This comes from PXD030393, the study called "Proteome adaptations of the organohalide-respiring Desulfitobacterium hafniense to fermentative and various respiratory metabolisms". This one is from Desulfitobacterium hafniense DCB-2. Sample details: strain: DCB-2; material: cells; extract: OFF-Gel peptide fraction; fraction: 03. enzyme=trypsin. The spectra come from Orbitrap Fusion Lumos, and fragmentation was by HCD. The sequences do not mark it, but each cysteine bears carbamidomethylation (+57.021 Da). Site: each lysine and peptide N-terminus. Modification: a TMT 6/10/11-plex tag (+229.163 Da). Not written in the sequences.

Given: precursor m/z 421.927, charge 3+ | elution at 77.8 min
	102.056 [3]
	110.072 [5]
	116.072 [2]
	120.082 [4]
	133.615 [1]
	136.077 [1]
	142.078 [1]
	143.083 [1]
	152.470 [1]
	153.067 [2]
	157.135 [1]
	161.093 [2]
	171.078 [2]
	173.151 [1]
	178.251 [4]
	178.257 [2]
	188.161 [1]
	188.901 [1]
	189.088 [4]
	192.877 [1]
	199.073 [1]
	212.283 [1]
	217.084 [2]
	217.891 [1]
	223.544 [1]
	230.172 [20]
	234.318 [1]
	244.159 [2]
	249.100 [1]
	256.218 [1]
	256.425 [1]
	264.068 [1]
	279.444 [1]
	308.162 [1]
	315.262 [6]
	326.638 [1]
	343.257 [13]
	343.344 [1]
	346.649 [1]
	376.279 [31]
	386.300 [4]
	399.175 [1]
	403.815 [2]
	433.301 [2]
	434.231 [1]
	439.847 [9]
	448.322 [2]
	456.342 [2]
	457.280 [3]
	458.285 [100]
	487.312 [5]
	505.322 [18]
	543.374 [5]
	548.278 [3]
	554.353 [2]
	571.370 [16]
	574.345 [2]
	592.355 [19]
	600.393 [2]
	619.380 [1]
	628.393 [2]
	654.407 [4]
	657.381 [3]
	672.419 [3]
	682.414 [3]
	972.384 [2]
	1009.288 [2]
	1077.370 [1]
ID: IDITSEK
Estimated confidence: near certain, 98%
Mods: only the fixed ones | Calculated monoisotopic mass: 1262.7488 Da | Share of listed intensity explained: 74% | Cleavages seen: 6 of 6 | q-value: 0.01 | Protein's organism: Desulfitobacterium hafniense | Measured neutral mass: 1262.759 Da | Order not shown by the fragments: none
Matched peaks:
Imm-E	102.056
TS-CO internal	161.093
TS-H2O internal	171.078
TS internal	189.088
SE-H2O internal	199.073
SE internal	217.084
tag ion	230.172
y_2-H2O 2+	244.159
a_1	315.262
b_1	343.257
y_1	376.279
b_2	458.285
y_2-H2O	487.312
y_2	505.322
a_3	543.374
b_3	571.370
y_3-H2O	574.345
y_3	592.355
b_4-H2O	654.407
b_4	672.419